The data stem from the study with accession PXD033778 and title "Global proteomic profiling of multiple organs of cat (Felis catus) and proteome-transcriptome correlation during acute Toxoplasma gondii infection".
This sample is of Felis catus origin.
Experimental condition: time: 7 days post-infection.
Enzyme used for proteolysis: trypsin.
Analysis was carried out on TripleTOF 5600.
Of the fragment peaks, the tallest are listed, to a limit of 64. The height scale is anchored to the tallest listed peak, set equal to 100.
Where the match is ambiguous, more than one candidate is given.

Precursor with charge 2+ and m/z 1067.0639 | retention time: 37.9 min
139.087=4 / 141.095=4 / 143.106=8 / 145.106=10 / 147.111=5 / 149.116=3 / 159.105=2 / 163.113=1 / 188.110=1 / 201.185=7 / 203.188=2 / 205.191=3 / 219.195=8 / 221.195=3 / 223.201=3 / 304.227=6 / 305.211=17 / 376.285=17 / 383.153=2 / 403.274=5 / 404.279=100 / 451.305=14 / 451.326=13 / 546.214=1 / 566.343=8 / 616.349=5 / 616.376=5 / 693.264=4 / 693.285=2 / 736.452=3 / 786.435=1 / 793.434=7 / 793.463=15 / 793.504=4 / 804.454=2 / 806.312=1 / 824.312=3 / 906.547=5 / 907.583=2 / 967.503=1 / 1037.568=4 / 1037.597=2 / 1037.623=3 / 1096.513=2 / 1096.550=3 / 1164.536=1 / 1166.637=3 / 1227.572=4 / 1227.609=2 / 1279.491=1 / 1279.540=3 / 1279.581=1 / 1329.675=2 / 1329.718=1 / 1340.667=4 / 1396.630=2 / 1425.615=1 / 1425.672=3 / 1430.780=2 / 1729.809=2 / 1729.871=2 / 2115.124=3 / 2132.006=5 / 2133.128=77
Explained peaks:
m/z 451.326: y1 +K[+304.2054]
m/z 566.343: y2 +D
m/z 736.452: y4 +GL
m/z 793.463: y5 +G
m/z 906.547: y6 +I
m/z 1037.597: y7 +M
m/z 1166.637: y8 +E
m/z 1329.718: y9 +Y
m/z 1729.871: y13
m/z 404.279: b1 +[+304.2054]-V
m/z 616.349: b3 +PD
m/z 804.454: b5 +ST
m/z 967.503: b6 +Y
m/z 1096.550: b7 +E
m/z 1227.572: b8 +M
m/z 1340.667: b9 +I
m/z 786.435: b5-H2O
m/z 376.285: a1
m/z 2133.128: precursor
m/z 305.211: intact tag
Putative IDs:
- [+304.2054]-VPDSTYEMIGGLDK[+304.2054] (high, 99%)
Modified residues: an iTRAQ 8-plex tag on the N-terminus and an iTRAQ 8-plex tag on K14
Formula: C80[13C]14H153N21[15N]2O30S
Precursor error: -7.1 ppm
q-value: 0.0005
From protein: Proteasome 26S subunit, ATPase 5 (PSMC5, A0ABI7XDB5)
Position in protein: 203-216
Taxon: Felis catus